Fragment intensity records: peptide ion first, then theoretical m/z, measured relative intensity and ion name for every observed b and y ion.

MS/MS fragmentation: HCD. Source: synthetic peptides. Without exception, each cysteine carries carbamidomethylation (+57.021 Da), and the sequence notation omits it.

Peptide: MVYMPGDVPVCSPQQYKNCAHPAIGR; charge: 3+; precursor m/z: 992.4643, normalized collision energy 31
175.119:6.6 = y1,
231.116:90.0 = b2,
232.140:15.0 = y2,
345.224:6.6 = y3,
394.180:100.0 = b3,
416.262:3.2 = y4,
498.246:1.7 = y9(2+),
513.314:64.2 = y5,
525.220:4.2 = b4,
562.293:1.3 = y10(2+),
650.373:11.7 = y6,
721.410:4.0 = y7,
820.410:7.5 = y14(2+),
863.926:7.4 = y15(2+),
881.441:4.7 = y8,
943.941:11.0 = y16(2+),
993.475:42.4 = y17(2+),
995.484:10.3 = y9,
1042.002:52.6 = y18(2+),
1091.536:11.2 = y19(2+),
1123.579:4.9 = y10,
1149.049:2.3 = y20(2+),
1177.560:5.0 = y21(2+),
1226.086:39.7 = y22(2+),
1286.642:4.7 = y11,
1291.607:2.3 = y23(2+),
1414.701:3.6 = y12,
1542.759:1.5 = y13,
1639.812:6.8 = y14,
1726.844:1.9 = y15

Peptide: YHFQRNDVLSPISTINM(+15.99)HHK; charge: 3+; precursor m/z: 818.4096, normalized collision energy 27
147.113:11.8 = y1,
284.172:13.0 = y2,
301.130:39.2 = b2,
448.198:7.1 = b3,
481.217:100.0 = b7(2+),
492.240:9.3 = y8(2+),
530.752:67.8 = b8(2+),
568.266:6.7 = y4,
587.294:52.8 = b9(2+),
597.308:82.9 = y10(2+),
630.810:87.1 = b10(2+),
640.824:35.0 = y11(2+),
679.336:20.0 = b11(2+),
682.309:15.6 = y5,
735.878:25.6 = b12(2+),
779.394:9.8 = b13(2+),
795.393:9.0 = y6,
896.441:18.9 = y7,
961.427:8.9 = b7,
983.473:43.2 = y8,
1060.496:18.2 = b8,
1077.050:24.8 = y18(2+),
1096.557:12.3 = y9,
1173.580:36.4 = b9,
1193.609:41.1 = y10,
1260.612:42.1 = b10,
1280.642:17.2 = y11,
1470.749:6.3 = b12

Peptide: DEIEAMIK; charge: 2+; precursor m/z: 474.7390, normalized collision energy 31
147.113:25.1 = y1,
245.077:97.2 = b2,
260.197:34.8 = y2,
352.704:3.9 = y6(2+),
358.161:4.3 = b3,
391.237:20.9 = y3,
417.225:12.2 = y7(2+),
462.274:51.6 = y4,
487.203:1.3 = b4,
591.317:94.1 = y5,
704.401:100.0 = y6,
833.444:1.0 = y7

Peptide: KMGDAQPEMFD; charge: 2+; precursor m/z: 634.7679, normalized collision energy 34
134.045:22.8 = y1,
260.143:4.6 = b2,
281.113:100.0 = y2,
316.147:5.7 = b6(2+),
317.164:7.0 = b3,
364.673:7.8 = b7(2+),
412.154:10.5 = y3,
429.195:6.2 = b8(2+),
432.191:11.3 = b4,
631.287:80.8 = b6,
638.249:19.8 = y5,
857.382:67.1 = b8,
988.423:44.4 = b9

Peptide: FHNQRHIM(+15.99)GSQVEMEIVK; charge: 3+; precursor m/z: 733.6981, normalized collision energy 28
147.113:60.8 = y1,
246.181:52.1 = y2,
285.135:76.9 = b2,
410.702:25.0 = b6(2+),
467.244:17.1 = b7(2+),
676.817:32.0 = b11(2+),
683.337:13.0 = b5,
726.352:29.2 = b12(2+),
748.391:10.1 = y6,
758.879:10.3 = y13(2+),
790.873:77.1 = b13(2+),
820.396:31.3 = b6,
847.459:16.0 = y7,
856.393:51.4 = b14(2+),
900.958:13.0 = y15(2+),
920.914:100.0 = b15(2+),
933.480:64.3 = b7,
957.980:86.1 = y16(2+),
977.457:66.2 = b16(2+),
1026.991:10.3 = b17(2+),
1119.571:11.8 = y10

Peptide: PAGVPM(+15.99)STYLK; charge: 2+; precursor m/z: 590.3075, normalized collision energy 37
147.113:7.8 = y1,
169.097:37.8 = b2,
226.119:100.0 = b3,
260.197:6.1 = y2,
325.187:14.5 = b4,
422.240:0.8 = b5,
423.260:7.4 = y3,
428.218:6.1 = y7(2+),
524.308:5.8 = y4,
569.275:1.6 = b6,
611.340:9.7 = y5,
656.307:0.4 = b7,
757.355:0.8 = b8,
758.375:2.4 = y6,
855.428:27.3 = y7,
920.418:0.4 = b9,
954.496:0.6 = y8,
1011.518:3.7 = y9,
1082.555:3.7 = y10

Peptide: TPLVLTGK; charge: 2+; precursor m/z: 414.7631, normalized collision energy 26
147.113:6.6 = y1,
199.108:13.7 = b2,
204.134:4.9 = y2,
305.182:6.7 = y3,
312.192:7.8 = b3,
315.713:3.0 = y6(2+),
364.239:100.0 = y7(2+),
411.260:3.8 = b4,
418.266:16.4 = y4,
517.334:25.3 = y5,
630.419:35.7 = y6,
727.471:12.5 = y7